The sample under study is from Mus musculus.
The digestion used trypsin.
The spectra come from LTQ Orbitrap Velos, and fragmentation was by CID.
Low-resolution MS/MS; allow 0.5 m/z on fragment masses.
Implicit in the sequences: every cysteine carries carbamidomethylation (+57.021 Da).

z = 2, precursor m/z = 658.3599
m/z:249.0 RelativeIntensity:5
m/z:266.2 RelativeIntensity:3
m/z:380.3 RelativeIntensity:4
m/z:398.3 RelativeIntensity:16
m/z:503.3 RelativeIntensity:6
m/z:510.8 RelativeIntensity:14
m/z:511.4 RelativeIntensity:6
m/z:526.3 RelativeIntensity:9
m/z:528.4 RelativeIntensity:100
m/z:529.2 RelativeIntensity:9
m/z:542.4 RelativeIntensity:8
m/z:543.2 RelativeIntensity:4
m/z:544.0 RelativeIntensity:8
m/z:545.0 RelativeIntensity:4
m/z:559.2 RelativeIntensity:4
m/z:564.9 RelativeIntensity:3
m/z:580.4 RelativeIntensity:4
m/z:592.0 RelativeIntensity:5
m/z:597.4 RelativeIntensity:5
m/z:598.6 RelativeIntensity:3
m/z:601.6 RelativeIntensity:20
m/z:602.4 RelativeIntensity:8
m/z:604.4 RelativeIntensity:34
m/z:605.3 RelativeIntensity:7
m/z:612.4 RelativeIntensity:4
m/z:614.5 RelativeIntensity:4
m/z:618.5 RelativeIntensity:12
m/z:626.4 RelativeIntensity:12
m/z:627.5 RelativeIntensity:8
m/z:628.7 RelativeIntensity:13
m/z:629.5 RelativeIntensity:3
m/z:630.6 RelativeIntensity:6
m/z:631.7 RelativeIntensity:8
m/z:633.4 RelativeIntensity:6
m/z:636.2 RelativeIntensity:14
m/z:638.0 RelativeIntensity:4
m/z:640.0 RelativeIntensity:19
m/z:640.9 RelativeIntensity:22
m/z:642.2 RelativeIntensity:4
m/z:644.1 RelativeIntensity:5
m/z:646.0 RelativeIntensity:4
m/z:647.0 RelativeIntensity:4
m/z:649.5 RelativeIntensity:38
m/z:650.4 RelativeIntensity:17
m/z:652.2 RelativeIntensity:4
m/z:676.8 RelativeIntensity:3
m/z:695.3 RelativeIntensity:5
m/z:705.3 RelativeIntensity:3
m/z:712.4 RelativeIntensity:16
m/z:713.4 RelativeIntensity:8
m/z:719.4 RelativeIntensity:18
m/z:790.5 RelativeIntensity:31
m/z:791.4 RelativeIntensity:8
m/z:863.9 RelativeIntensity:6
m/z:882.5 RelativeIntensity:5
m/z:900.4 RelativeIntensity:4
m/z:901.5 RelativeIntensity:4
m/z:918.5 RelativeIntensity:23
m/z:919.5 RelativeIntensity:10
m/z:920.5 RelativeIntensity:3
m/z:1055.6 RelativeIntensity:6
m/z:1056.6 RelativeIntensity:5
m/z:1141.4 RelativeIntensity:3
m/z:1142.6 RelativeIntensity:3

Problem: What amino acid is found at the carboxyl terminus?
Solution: Arginine, R.

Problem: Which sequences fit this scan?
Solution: IFHQADTSLKR
Reliability: confident

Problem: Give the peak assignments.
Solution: 380.3 = b_3-H2O; 398.3 = b_3 or y_3-H2O; 503.3 = y_4; 526.3 = b_4; 528.4 = y_9^2; 580.4 = b_5-NH3; 597.4 = b_5; 604.4 = y_5; 605.3 = y_5 13C; 649.5 = precursor-H2O^2; 695.3 = b_6-NH3; 712.4 = b_6; 713.4 = b_6 13C; 719.4 = y_6; 790.5 = y_7; 791.4 = y_7 13C; 882.5 = b_8-H2O; 900.4 = b_8; 901.5 = y_8-NH3; 918.5 = y_8; 919.5 = y_8 13C; 1055.6 = y_9; 1056.6 = y_9 13C

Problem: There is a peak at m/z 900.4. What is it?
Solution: At m/z 900.4: b_8, corresponding to the first 8 residues (IFHQADTS), charge 1+.

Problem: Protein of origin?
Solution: Long-chain-fatty-acid--CoA ligase 6 (Acsl6, Q91WC3), residues 377 to 387.